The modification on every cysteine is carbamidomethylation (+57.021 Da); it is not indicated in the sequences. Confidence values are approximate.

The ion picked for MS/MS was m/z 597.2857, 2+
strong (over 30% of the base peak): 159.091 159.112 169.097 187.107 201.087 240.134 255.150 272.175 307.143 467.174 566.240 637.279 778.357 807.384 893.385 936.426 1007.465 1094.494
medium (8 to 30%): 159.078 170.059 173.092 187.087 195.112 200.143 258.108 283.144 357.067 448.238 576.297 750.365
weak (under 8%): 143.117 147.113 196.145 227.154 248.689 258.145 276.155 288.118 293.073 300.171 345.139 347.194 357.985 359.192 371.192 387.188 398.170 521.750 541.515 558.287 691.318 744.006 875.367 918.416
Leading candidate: VSAEGLAVCCK - confident
Modifications: only the fixed ones
Theoretical neutral mass: 1192.5580 Da
Share of listed intensity explained: 59%
Cleavages seen: 10 of 10
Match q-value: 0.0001
Source protein: Cullin-associated NEDD8-dissociated protein 1 (cand-1, G5ED41)
Protein's organism: Caenorhabditis elegans
Precursor neutral mass: 1192.557 Da
Fragment matches:
y1+ +K	147.113
y2+ +C	307.143
y3+ +C	467.174
y4+ +V	566.240
y5+ +A	637.279
y6+ +L	750.365
y7+ +G	807.384
y8+ +E	936.426
y9+ +A	1007.465
y10+ +S	1094.494
b2+ +VS	187.107
b3+ +A	258.145
b4+ +E	387.188
y8-H2O+	918.416
b2-H2O+	169.097
b3-H2O+	240.134
a2+	159.112
a4+	359.192
internal-SA	159.078
internal-AE-CO	173.092
internal-AE	201.087
internal-AEG	258.108
internal-SAE	288.118
internal-SAEG	345.139
internal-AEGL	371.192

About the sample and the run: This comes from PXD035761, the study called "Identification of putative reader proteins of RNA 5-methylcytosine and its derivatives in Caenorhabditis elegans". Sampled organism(s): Caenorhabditis elegans. Sample conditions: material: whole worm lysate, RNA bait pulldown; time: gravid adult; medium: NGM plates with E. coli HB101. Digestion was done with trypsin. The instrument used was Q Exactive. Fragment m/z values are singly charged equivalents where a charge could be assigned, and as recorded otherwise.